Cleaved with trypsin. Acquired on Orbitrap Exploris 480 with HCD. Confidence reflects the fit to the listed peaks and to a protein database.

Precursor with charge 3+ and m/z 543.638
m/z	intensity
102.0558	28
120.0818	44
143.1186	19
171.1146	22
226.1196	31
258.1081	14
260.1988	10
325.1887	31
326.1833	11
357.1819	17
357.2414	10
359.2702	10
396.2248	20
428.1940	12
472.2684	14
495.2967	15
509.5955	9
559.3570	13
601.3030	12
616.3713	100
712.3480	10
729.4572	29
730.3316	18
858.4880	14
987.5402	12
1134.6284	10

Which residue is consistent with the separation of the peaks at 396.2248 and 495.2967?
A residue mass of 99.0684, that of valine (V), matches the observed gap of 99.0719.

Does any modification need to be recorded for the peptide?
The answer is no.

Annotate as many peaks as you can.
y(2) +IK at 260.20, y(3) +V at 359.27, y(5) +AE at 559.36, y(6) +G at 616.37, y(7) +L at 729.46, y(8) +E at 858.49, y(9) +E at 987.54, y(10) +F at 1134.63, b(2) +VA at 171.11, b(4) +PQ at 396.22, b(5) +V at 495.30, a(2) at 143.12, int(PQ) at 226.12, int(GAE) at 258.11, int(PQV) at 325.19, int(GAEV) at 357.18, int(PQVFE) at 601.30, imm E at 102.06, imm F at 120.08

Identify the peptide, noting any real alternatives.
VAPQVFEELGAEVIK (99%)

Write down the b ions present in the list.
b2, b4 and b5.

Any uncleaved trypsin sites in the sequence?
It has none.

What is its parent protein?
Phosphoglucosamine mutase (glmM, A0A4P6HRG0, Solidesulfovibrio carbinolicus), residues 192 to 206.